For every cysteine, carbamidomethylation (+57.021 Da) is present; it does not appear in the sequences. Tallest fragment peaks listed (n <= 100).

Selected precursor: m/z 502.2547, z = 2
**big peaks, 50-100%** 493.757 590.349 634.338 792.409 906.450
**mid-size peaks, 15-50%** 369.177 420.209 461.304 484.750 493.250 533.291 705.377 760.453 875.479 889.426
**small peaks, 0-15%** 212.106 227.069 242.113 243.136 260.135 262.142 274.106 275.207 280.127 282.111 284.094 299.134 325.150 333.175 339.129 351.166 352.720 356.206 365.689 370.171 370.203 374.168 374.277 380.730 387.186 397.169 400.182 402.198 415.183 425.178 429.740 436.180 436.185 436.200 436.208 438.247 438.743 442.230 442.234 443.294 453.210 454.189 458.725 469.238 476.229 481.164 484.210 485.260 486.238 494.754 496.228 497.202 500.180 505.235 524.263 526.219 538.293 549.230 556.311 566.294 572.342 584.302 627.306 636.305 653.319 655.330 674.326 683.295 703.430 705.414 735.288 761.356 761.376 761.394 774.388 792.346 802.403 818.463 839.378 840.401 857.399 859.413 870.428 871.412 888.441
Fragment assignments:
- y2 +DK, 262.142
- y3 +A, 333.175
- y4 +S, 420.209
- y5 +I, 533.291
- y6 +T, 634.338
- y7 +A, 705.377
- y8 +S, 792.409
- y9 +N, 906.450
- b2 +PN, 212.106
- b3 +S, 299.134
- b4 +A, 370.171
- b6 +TI, 584.302
- b9 +SAD, 857.399
- y4-H2O, 402.198
- y9-H2O, 888.441
- y9-NH3, 889.426
- b3-NH3, 282.111
- b5-H2O, 453.210
- b5-NH3, 454.189
- b6-H2O, 566.294
- b7-H2O, 653.319
- a6, 556.311
- precursor-H2O++, 493.250
- internal NSAT, 374.168
- internal ISAD, 387.186
Top candidate: PNSATISADK
Confidence: confident
Formula: C41H70N12O17
Calculated mass: 1002.4982 Da
Error: -3.3 ppm
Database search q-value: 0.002
Measured neutral mass: 1002.495 Da

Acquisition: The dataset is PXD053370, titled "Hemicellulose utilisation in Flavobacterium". In terms of species, the sample is from Flavobacterium sp. F52. Peptides were produced with trypsin as the protease. Measured on Orbitrap Fusion.